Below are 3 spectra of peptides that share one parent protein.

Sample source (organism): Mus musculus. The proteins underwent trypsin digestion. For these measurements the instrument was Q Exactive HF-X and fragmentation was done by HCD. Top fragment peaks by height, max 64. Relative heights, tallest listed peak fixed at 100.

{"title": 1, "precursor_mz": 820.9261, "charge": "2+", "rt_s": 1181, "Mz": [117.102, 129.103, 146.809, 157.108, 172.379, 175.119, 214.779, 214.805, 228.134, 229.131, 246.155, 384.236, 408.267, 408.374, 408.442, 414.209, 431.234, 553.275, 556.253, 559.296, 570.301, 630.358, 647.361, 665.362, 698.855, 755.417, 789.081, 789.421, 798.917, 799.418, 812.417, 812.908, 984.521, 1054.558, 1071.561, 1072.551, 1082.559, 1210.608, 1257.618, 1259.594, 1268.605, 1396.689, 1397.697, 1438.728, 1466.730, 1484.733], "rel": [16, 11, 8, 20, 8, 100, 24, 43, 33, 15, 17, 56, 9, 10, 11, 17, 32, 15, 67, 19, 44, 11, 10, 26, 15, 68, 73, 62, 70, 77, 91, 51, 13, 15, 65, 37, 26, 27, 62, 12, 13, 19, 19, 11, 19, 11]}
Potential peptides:
  VQRGESQTPVQGQAR | 0.99
Ion assignments: 175.119 = y1, 246.155 = y2, 431.234 = y4, 559.296 = y5, 755.417 = y7, 984.521 = y9, 1071.561 = y10, 1257.618 = y12, 228.134 = b2, 384.236 = b3, 570.301 = b5, 1082.559 = b10, 1210.608 = b11, 1466.730 = b14, 157.108 = y1-H2O, 229.131 = y2-NH3, 414.209 = y4-NH3, 1396.689 = y13-NH3, 698.855 = y13-NH3 2+, 553.275 = b5-NH3, 1054.558 = a10, 812.417 = p-NH3 2+, 1397.697 = y13-NH3 isotope

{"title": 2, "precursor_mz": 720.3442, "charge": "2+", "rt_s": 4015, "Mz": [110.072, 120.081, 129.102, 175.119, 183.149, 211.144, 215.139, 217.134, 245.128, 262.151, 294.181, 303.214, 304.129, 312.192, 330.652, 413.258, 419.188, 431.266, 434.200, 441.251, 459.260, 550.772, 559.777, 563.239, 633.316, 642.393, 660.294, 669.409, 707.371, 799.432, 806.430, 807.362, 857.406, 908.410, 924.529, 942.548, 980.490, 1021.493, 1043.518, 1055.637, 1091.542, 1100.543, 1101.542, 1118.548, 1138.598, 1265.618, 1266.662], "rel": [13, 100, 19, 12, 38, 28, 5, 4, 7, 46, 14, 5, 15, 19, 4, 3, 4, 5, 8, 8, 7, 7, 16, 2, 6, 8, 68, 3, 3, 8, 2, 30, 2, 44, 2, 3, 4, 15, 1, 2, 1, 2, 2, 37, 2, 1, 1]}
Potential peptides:
  SSFPLTFPEGDSR | 0.99
Ion assignments: 175.119 = y1, 262.151 = y2, 434.200 = y4, 563.239 = y5, 660.294 = y6, 330.652 = y6 2+, 807.362 = y7, 908.410 = y8, 1021.493 = y9, 1118.548 = y10, 559.777 = y10 2+, 1265.618 = y11, 419.188 = b4, 1100.543 = y10-H2O, 550.772 = y10-H2O 2+, 304.129 = b3-H2O, 183.149 = internal-PL-CO, 211.144 = internal-PL, 215.139 = internal-LT, 217.134 = internal-FP-CO, 245.128 = internal-FP, 294.181 = internal-PLT-H2O, 312.192 = internal-PLT, 459.260 = internal-FPLT, 120.081 = imm(F), 1101.542 = y10-H2O isotope

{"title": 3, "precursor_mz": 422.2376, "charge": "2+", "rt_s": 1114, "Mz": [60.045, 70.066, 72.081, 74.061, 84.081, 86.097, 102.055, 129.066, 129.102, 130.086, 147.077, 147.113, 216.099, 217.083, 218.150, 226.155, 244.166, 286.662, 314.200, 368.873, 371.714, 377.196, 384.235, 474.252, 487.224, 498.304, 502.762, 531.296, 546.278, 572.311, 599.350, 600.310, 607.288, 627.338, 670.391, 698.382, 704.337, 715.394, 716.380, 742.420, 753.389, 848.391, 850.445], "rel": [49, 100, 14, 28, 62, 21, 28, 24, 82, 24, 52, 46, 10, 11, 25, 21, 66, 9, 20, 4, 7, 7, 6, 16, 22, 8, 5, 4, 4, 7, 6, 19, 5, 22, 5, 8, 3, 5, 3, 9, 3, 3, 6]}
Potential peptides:
  TDNRLPK | 0.99
Ion assignments: 147.113 = y1, 244.166 = y2, 314.200 = y5 2+, 742.420 = y6, 371.714 = y6 2+, 217.083 = b2, 487.224 = b4, 600.310 = b5, 129.102 = y1-H2O, 130.086 = y1-NH3, 226.155 = y2-H2O, 74.061 = a1, 572.311 = a5, 384.235 = internal-NRL, 70.066 = imm(P), 84.081 = imm(K-NH3), 86.097 = imm(L/I)

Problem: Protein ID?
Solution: Bromodomain adjacent to zinc finger domain protein 2A (Baz2a, Q91YE5).